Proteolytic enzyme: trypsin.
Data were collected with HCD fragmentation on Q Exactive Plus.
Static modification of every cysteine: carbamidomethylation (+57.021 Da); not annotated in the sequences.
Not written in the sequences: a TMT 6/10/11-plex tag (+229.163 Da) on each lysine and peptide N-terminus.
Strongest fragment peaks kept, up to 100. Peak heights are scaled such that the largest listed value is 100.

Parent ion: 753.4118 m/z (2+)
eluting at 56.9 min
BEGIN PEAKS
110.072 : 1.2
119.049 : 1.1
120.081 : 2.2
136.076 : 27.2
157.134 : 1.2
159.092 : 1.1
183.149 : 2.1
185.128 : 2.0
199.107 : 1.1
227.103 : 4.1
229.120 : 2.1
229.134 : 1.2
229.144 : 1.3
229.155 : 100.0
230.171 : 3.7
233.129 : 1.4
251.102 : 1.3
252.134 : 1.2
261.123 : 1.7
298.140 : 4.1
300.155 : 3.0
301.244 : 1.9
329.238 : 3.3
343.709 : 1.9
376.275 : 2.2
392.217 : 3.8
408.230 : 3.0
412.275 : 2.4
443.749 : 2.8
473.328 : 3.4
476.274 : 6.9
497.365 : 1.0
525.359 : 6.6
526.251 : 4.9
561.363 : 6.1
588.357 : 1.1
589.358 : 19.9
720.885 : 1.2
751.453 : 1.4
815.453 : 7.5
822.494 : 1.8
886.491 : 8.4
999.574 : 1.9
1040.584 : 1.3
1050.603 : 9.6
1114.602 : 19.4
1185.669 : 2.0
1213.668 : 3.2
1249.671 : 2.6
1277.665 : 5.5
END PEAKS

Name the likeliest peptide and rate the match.
VM(ox)IPEALDYPL (0.99)

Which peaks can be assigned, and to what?
229.155: y2+; 392.217: y3+; 329.238: b1+; 476.274: b2+; 589.358: b3+; 815.453: b5+; 886.491: b6+; 999.574: b7+; 1114.602: b8+; 1277.665: b9+; 412.275: b2-CH4SO+; 525.359: b3-CH4SO+; 751.453: b5-CH4SO+; 822.494: b6-CH4SO+; 1050.603: b8-CH4SO+; 1213.668: b9-CH4SO+; 301.244: a1+; 561.363: a3+; 1249.671: a9+; 157.134: internal AL-CO; 185.128: internal AL; 199.107: internal PE-CO; 227.103: internal PE; 229.120: internal LD; 233.129: internal YP-CO; 261.123: internal YP; 298.140: internal PEA; 300.155: internal ALD; 526.251: internal PEALD; 136.076: immonium Y; 230.171: cleaved tag

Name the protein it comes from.
Acyl-CoA dehydrogenase (E8L03_08910, A0ABX6NEM8), residues 690 to 700 (other genes whose proteins hold it: 1).

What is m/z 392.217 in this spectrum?
Peak m/z 392.217 -> y3+: the last 3 residues (YPL), charge 1+.

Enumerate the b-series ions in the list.
b1, b2, b3, b5, b6, b7, b8 and b9.

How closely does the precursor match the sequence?
A theoretical m/z of 753.4098 puts the error at +2.7 ppm.